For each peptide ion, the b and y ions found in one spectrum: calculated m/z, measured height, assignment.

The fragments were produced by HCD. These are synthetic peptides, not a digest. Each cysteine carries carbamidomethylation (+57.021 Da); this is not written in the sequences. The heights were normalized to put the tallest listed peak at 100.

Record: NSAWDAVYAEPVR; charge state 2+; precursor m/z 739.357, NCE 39
371.240:100.0 <y3>
202.082:99.0 <b2>
734.383:81.4 <y6>
904.489:65.5 <y8>
1019.516:61.6 <y9>
273.119:55.2 <b3>
175.119:48.9 <y1>
833.452:38.0 <y7>
1205.595:38.0 <y10>
571.320:33.9 <y5>
500.283:15.4 <y4>
1276.632:11.7 <y11>
459.199:5.1 <b4>
645.263:3.3 <b6>
274.187:2.8 <y2>
574.226:2.4 <b5>
744.331:0.7 <b7>
1363.664:0.6 <y12>

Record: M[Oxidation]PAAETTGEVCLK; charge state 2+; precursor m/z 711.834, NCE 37
420.228:100.0 <y3>
245.095:89.5 <b2>
316.133:50.9 <b3>
519.296:48.3 <y4>
907.455:47.3 <y8>
705.360:41.3 <y6>
1107.535:35.9 <y10>
806.408:33.7 <y7>
260.197:32.6 <y2>
147.113:31.1 <y1>
1036.498:25.9 <y9>
1178.572:19.8 <y11>
387.170:18.7 <b4>
648.339:8.2 <y5>
904.372:7.1 <b9>
516.212:6.8 <b5>
617.260:6.4 <b6>
1275.625:6.3 <y12>
638.316:4.0 <y12^2+>
775.329:3.1 <b8>
718.308:1.6 <b7>

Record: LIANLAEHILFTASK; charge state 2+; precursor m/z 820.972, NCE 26
707.888:100.0 <y13^2+>
1116.605:62.5 <y10>
1414.769:37.2 <y13>
1045.568:31.1 <y9>
227.175:25.5 <b2>
672.370:25.2 <y12^2+>
916.525:24.9 <y8>
553.298:24.3 <y5>
764.430:23.7 <y14^2+>
412.255:23.1 <b4>
666.382:21.7 <y6>
975.562:19.0 <b9>
406.230:18.5 <y4>
234.145:18.3 <y2>
1229.689:17.9 <y11>
147.113:17.5 <y1>
1088.646:16.8 <b10>
1343.732:13.7 <y12>
1235.715:13.5 <b11>
305.182:11.9 <y3>
298.213:10.7 <b3>
779.466:10.3 <y7>
525.340:9.2 <b5>
862.478:8.8 <b8>
615.348:8.1 <y11^2+>

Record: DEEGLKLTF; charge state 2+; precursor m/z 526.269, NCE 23
166.086:100.0 <y1>
886.452:72.8 <b8>
807.461:57.1 <y7>
245.077:53.1 <b2>
678.419:40.3 <y6>
785.404:26.5 <b7>
267.134:26.4 <y2>
374.119:21.2 <b3>
508.313:19.2 <y4>
443.729:14.1 <b8^2+>
544.225:9.8 <b5>
621.397:7.8 <y5>
431.141:6.2 <b4>
404.234:4.7 <y7^2+>
672.320:4.5 <b6>

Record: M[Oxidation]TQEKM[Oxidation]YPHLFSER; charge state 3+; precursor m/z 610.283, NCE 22
662.329:100.0 <y10^2+>
589.752:92.1 <b9^2+>
790.880:79.3 <y12^2+>
726.851:77.3 <y11^2+>
651.346:75.1 <y5>
538.262:67.1 <y4>
827.866:66.8 <b13^2+>
443.233:54.2 <y7^2+>
175.119:51.2 <y1>
646.294:48.1 <b10^2+>
249.090:41.9 <b2>
598.282:37.7 <y9^2+>
506.192:30.8 <b4>
788.405:28.5 <y6>
841.404:27.3 <y13^2+>
944.385:26.2 <b7>
885.458:25.4 <y7>
719.828:20.9 <b11^2+>
524.764:17.8 <y8^2+>
377.149:15.0 <b3>
781.322:13.2 <b6>
304.162:9.9 <y2>

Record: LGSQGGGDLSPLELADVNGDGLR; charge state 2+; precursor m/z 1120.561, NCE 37
345.224:100.0 <y3>
1368.712:80.6 <y13>
730.384:65.4 <y7>
1455.744:33.6 <y14>
1029.532:27.7 <y10>
175.119:26.8 <y1>
916.448:25.4 <y9>
845.411:19.8 <y8>
1158.575:17.4 <y11>
631.316:16.6 <y6>
171.113:15.5 <b2>
517.273:14.8 <y5>
1568.828:14.5 <y15>
1271.659:8.8 <y12>
672.295:7.3 <b8>
1854.919:5.6 <y19>
443.225:4.9 <b5>
258.145:4.6 <b3>
460.251:4.2 <y4>
386.203:4.1 <b4>
500.246:3.7 <b6>
1683.855:3.5 <y16>
288.203:2.9 <y2>
1797.898:2.9 <y18>
872.411:2.7 <b10>

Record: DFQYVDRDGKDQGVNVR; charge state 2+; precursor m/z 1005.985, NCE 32
672.379:100.0 <y6>
948.472:80.6 <y16^2+>
622.329:78.4 <y11^2+>
1339.591:41.2 <b11>
972.522:40.3 <y9>
175.119:26.3 <y1>
1039.448:24.5 <b8>
679.842:18.8 <y12^2+>
391.161:15.3 <b3>
1224.564:11.5 <b10>
924.421:10.8 <b7>
787.406:8.6 <y7>
554.225:6.2 <b4>
544.320:5.8 <y5>
1087.549:5.5 <y10>
263.103:5.4 <b2>
915.501:4.5 <y8>
274.187:4.4 <y2>